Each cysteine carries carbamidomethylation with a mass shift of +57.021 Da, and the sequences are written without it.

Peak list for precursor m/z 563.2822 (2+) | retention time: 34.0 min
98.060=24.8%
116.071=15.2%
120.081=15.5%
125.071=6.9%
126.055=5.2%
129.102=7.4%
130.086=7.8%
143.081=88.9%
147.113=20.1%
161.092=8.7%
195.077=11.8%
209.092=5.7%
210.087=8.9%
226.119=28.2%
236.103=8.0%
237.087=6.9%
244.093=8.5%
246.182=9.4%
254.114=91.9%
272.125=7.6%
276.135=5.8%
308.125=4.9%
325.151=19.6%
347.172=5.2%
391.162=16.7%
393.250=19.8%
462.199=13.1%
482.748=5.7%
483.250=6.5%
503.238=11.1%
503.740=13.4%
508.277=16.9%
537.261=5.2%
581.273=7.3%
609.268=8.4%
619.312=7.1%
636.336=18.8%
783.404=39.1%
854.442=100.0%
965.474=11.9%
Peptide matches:
  (+42.01)-TQAFQDFVK (0.90)
Formula: C52H76N12O16; Calculated mass: 1124.5502 Da; Precursor error: -0.3 ppm; Matched intensity: 65%; Backbone bonds with an ion: 7 of 8
Identified fragments:
a1	116.071
F immonium	120.081
y1-H2O	129.102
y1-NH3	130.086
y1	147.113
int. QD	244.093
y2	246.182
b2-H2O	254.114
b2	272.125
int. FQ	276.135
b3-H2O	325.151
int. QAF	347.172
int. FQD	391.162
y3	393.250
int. AFQD	462.199
y8-H2O++	482.748
y8-H2O++ M+1	483.250
y4	508.277
y5-NH3	619.312
y5	636.336
y6	783.404
y7	854.442
y8-NH3	965.474

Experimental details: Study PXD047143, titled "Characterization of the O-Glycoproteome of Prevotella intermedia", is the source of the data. The origin of the sample is Prevotella intermedia ATCC 25611 = DSM 20706. The digest was prepared with trypsin. Instrument used: Orbitrap Fusion Lumos.